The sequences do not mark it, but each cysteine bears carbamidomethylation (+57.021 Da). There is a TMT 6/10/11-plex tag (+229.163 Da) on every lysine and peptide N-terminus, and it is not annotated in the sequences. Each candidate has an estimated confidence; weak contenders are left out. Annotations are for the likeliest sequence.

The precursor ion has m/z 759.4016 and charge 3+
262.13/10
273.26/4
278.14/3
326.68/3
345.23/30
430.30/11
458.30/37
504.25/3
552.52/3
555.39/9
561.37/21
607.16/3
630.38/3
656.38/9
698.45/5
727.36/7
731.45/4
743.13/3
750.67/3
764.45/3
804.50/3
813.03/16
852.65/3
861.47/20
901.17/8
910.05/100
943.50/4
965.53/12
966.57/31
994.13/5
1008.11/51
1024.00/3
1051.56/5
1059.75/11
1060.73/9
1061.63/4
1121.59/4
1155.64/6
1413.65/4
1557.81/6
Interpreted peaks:
mz,ion
262.13,y2
965.53,y9
1121.59,y10
561.37,y10++
764.45,y14++
813.03,y15++
861.47,y16++
910.05,y17++
607.16,y17+++
966.57,y18++
345.23,b1
458.30,b2
555.39,b3
326.68,b4++
1155.64,b9
656.38,b10++
1008.11,b17++
1051.56,b18++
552.52,y10-H2O++
1413.65,y13-NH3
852.65,y16-H2O++
901.17,y17-H2O++
731.45,b5-H2O
430.30,a2
Putative peptide: DLPPPPPPDRPYSVGAESR
P(correct): 99%
Formula: C99[13C]4H159N26[15N]O31
Monoisotopic mass: 2275.1800 Da
Explained intensity: 84%
Protein: E3 ubiquitin-protein ligase CBL (CBL, P22681)
Location: 541-559
Precursor neutral mass: 2275.183 Da

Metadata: Organism(s): Homo sapiens. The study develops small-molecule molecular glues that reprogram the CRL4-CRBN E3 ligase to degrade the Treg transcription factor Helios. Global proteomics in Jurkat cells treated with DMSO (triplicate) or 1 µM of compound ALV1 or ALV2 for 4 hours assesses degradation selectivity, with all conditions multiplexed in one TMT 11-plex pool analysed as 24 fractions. Sample details: run type: fraction series; strain: Jurkat; material: cells; health: T-cell acute lymphoblastic leukemia cell line; time: 4 hours; tmt channels: vehicle (DMSO) x3, ALV1 1 µM, ALV2 1 µM; fraction: 7. Protease: trypsin. Fragment spectra were generated by CID and measured on Orbitrap Fusion Lumos. Expect fragment mass errors of up to 0.5 m/z.